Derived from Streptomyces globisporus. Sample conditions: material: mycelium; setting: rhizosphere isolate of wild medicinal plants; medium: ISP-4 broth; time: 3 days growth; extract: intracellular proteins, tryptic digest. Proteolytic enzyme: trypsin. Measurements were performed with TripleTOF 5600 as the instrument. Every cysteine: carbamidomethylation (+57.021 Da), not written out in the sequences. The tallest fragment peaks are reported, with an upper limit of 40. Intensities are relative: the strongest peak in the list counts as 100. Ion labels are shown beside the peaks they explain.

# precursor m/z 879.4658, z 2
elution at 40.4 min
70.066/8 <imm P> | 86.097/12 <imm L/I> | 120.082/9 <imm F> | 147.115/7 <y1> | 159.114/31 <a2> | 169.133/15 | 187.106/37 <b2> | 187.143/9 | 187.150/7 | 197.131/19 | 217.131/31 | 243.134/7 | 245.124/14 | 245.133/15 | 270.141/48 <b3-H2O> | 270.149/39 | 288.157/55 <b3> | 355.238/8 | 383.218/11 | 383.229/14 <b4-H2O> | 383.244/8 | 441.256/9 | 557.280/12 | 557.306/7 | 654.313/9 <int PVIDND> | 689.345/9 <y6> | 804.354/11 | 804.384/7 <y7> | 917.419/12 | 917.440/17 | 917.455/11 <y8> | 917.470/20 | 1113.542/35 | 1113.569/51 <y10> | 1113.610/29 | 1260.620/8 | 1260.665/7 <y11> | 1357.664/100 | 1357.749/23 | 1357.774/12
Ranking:
  SVTLPFPVIDNDELAK - very strong, 99%
Calculated mass: 1756.9247 Da
Mass error: -4.4 ppm
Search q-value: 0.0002
From protein: Glutamate synthase [NADPH] large chain (EC) (SGL43_01120, A0ABM9GRP8)
Precursor neutral mass: 1756.917 Da
Residues whose order the peaks leave open: S1-V2, L4-P5, P7-V8, N11-A15